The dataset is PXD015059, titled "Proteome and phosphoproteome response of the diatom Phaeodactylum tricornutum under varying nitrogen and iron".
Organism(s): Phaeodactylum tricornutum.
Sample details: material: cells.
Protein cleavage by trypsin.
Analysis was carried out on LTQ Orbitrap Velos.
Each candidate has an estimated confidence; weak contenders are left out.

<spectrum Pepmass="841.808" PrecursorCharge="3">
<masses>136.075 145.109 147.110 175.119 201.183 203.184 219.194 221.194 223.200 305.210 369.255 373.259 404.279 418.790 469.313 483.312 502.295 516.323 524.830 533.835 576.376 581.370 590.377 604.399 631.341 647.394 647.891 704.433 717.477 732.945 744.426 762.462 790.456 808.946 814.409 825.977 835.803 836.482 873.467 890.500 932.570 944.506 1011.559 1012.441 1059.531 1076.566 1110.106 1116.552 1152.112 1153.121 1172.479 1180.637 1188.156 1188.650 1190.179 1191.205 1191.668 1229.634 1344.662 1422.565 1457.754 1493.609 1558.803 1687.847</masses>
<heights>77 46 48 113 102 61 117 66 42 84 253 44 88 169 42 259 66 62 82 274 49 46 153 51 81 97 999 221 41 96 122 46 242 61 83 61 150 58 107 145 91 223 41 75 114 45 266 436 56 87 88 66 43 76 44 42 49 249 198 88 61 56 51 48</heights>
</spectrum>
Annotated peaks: 175.119 -> y1 +R | 373.259 -> y3 +VV | 502.295 -> y4 +E | 631.341 -> y5 +E | 744.426 -> y6 +I | 873.467 -> y7 +E | 944.506 -> y8 +A | 1059.531 -> y9 +D | 1116.552 -> y10 +G | 1229.634 -> y11 +I | 1344.662 -> y12 +D | 1457.754 -> y13 +I | 1558.803 -> y14 +T | 1687.847 -> y15 +E | 369.255 -> b1 2+ +(+304.21)-K(+304.21) | 418.790 -> b2 2+ +V | 483.312 -> b3 2+ +E | 533.835 -> b4 2+ +T | 590.377 -> b5 2+ +I | 647.891 -> b6 2+ +D | 704.433 -> b7 2+ +I | 732.945 -> b8 2+ +G | 790.456 -> b9 2+ +D | 825.977 -> b10 2+ +A | 890.500 -> b11 2+ +E | 1011.559 -> b13 2+ +IE | 524.830 -> b4-H2O 2+ | 581.370 -> b5-H2O 2+ | 835.803 -> parent-H2O 3+ | 305.210 -> whole tag
Match: (+304.21)-K(+304.21)VETIDIGDAEIEEVVR
Conf.: confident, 99%
Elemental formula: C96[13C]14H187N27[15N]2O37
Monoisotopic mass: 2522.4053 Da
Cleavages seen: 15 of 16
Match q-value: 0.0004
Taxon: Phaeodactylum tricornutum